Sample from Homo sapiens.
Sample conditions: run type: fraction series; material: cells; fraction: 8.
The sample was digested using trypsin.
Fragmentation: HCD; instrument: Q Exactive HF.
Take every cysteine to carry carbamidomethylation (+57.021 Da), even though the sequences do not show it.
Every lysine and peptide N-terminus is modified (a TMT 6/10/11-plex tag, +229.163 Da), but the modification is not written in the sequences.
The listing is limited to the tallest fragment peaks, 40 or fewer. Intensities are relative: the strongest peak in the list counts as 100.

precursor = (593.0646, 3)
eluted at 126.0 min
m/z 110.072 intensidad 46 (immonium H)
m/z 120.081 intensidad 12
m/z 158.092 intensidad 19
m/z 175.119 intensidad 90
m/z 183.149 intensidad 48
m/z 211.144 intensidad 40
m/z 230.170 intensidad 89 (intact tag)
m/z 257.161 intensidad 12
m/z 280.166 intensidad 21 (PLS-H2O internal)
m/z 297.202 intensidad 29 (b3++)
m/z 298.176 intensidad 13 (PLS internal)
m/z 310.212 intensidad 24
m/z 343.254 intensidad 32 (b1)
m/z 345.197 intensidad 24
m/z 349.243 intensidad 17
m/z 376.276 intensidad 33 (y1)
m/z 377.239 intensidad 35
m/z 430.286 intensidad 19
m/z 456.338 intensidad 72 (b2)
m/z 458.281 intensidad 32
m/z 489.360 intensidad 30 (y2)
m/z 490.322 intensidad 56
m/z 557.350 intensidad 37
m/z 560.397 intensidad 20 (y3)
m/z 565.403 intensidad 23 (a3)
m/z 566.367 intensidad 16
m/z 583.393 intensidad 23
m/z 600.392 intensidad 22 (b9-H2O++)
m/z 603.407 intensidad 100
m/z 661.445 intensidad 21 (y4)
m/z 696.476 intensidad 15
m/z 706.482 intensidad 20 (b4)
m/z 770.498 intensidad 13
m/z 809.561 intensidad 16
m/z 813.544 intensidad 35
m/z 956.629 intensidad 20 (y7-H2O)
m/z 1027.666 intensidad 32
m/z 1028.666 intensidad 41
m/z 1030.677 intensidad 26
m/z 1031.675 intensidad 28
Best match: LLHLPLSLTALK (confidence 99%)
Mods: only the fixed ones
Molecular formula: C79[13C]8H151N17[15N]2O19
Calculated mass: 1776.1643 Da
Precursor mass error: +4.3 ppm
Explained intensity: 38%
Protein: Leucine-rich repeat-containing protein 1 (LRRC1, Q9BTT6)
Position in protein: 370-381
Taxon: Homo sapiens
Neutral mass: 1776.172 Da
Order not shown by the fragments: P5-L8